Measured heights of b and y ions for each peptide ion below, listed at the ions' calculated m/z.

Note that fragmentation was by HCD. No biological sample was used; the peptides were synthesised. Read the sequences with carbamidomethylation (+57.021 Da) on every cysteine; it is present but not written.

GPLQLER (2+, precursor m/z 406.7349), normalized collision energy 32
mz 155.081 | i 82 | label b2; mz 175.119 | i 37 | label y1; mz 268.166 | i 11 | label b3; mz 304.162 | i 15 | label y2; mz 329.698 | i 2 | label y5++; mz 378.224 | i 14 | label y6++; mz 396.224 | i 2 | label b4; mz 417.246 | i 50 | label y3; mz 545.304 | i 97 | label y4; mz 658.388 | i 100 | label y5
mz 755.441 | i 1 | label y6

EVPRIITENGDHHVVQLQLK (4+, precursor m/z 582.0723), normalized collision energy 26
mz 147.113 | i 2 | label y1; mz 229.118 | i 8 | label b2; mz 260.197 | i 2 | label y2; mz 388.255 | i 1 | label y3; mz 463.253 | i 3 | label y12+++; mz 482.801 | i 2 | label y8++; mz 501.340 | i 2 | label y4; mz 506.267 | i 1 | label y13+++; mz 533.274 | i 1 | label b14+++; mz 539.950 | i 4 | label y14+++
mz 551.330 | i 9 | label y9++; mz 566.297 | i 2 | label b15+++; mz 595.356 | i 1 | label b5; mz 608.844 | i 1 | label y10++; mz 629.398 | i 4 | label y5; mz 637.354 | i 6 | label y11++; mz 667.373 | i 2 | label y17+++; mz 694.376 | i 25 | label y12++; mz 699.724 | i 100 | label y18+++; mz 728.466 | i 3 | label y6
mz 732.746 | i 1 | label y19+++; mz 758.897 | i 12 | label y13++; mz 809.421 | i 27 | label y14++; mz 827.535 | i 3 | label y7; mz 964.594 | i 2 | label y8

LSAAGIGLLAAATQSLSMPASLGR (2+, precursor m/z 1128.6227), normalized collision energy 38
mz 175.119 | i 49 | label y1; mz 201.123 | i 15 | label b2; mz 232.140 | i 24 | label y2; mz 343.198 | i 9 | label b4; mz 345.224 | i 11 | label y3; mz 400.219 | i 31 | label b5; mz 432.257 | i 15 | label y4; mz 503.294 | i 9 | label y5; mz 570.325 | i 18 | label b7; mz 600.346 | i 100 | label y6
mz 731.387 | i 18 | label y7; mz 818.419 | i 31 | label y8; mz 1018.535 | i 38 | label y10; mz 1146.594 | i 30 | label y11; mz 1247.641 | i 45 | label y12; mz 1318.678 | i 58 | label y13; mz 1389.715 | i 62 | label y14; mz 1460.753 | i 84 | label y15; mz 1573.837 | i 43 | label y16; mz 1686.921 | i 14 | label y17
mz 1743.942 | i 39 | label y18

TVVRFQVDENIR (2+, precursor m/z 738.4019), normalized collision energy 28
mz 175.119 | i 54 | label y1; mz 201.123 | i 16 | label b2; mz 288.203 | i 60 | label y2; mz 300.192 | i 2 | label b3; mz 402.246 | i 19 | label y3; mz 456.293 | i 9 | label b4; mz 531.289 | i 100 | label y4; mz 588.810 | i 2 | label y9++; mz 594.804 | i 2 | label b10++; mz 603.361 | i 20 | label b5
mz 638.344 | i 4 | label y10++; mz 646.315 | i 9 | label y5; mz 651.346 | i 4 | label b11++; mz 731.420 | i 32 | label b6; mz 830.488 | i 8 | label b7; mz 873.442 | i 7 | label y7; mz 945.515 | i 78 | label b8; mz 1020.511 | i 20 | label y8; mz 1074.558 | i 16 | label b9; mz 1188.601 | i 13 | label b10
mz 1301.685 | i 9 | label b11

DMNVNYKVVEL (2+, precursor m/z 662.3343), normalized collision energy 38
mz 132.102 | i 100 | label y1; mz 247.075 | i 67 | label b2; mz 361.118 | i 73 | label b3; mz 460.186 | i 19 | label b4; mz 737.292 | i 12 | label b6; mz 964.456 | i 25 | label b8

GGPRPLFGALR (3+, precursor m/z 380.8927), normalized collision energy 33
mz 115.050 | i 7 | label b2; mz 175.119 | i 29 | label y1; mz 180.124 | i 1 | label y3++; mz 184.606 | i 3 | label b4++; mz 233.132 | i 11 | label b5++; mz 288.203 | i 18 | label y2; mz 289.674 | i 2 | label b6++; mz 359.240 | i 13 | label y3; mz 368.204 | i 18 | label b4; mz 416.262 | i 100 | label y4
mz 513.814 | i 20 | label y9++; mz 542.325 | i 1 | label y10++; mz 563.330 | i 30 | label y5; mz 578.341 | i 42 | label b6; mz 676.414 | i 4 | label y6; mz 725.409 | i 2 | label b7; mz 773.467 | i 10 | label y7; mz 782.431 | i 2 | label b8

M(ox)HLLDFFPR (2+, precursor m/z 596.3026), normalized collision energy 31
mz 175.119 | i 4 | label y1; mz 272.172 | i 14 | label y2; mz 285.102 | i 59 | label b2; mz 398.186 | i 37 | label b3; mz 419.240 | i 10 | label y3; mz 511.270 | i 6 | label b4; mz 522.785 | i 23 | label y8++; mz 566.309 | i 54 | label y4; mz 626.297 | i 9 | label b5; mz 681.336 | i 40 | label y5
mz 773.365 | i 4 | label b6; mz 794.420 | i 85 | label y6; mz 907.504 | i 100 | label y7; mz 920.433 | i 3 | label b7; mz 1044.562 | i 11 | label y8

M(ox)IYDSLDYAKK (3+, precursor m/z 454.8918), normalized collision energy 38
mz 147.113 | i 100 | label y1; mz 255.158 | i 11 | label y4++; mz 261.127 | i 33 | label b2; mz 275.208 | i 63 | label y2; mz 346.245 | i 53 | label y3; mz 424.190 | i 17 | label b3; mz 509.308 | i 60 | label y4; mz 539.217 | i 12 | label b4; mz 624.335 | i 56 | label y5; mz 737.419 | i 9 | label y6
mz 824.451 | i 15 | label y7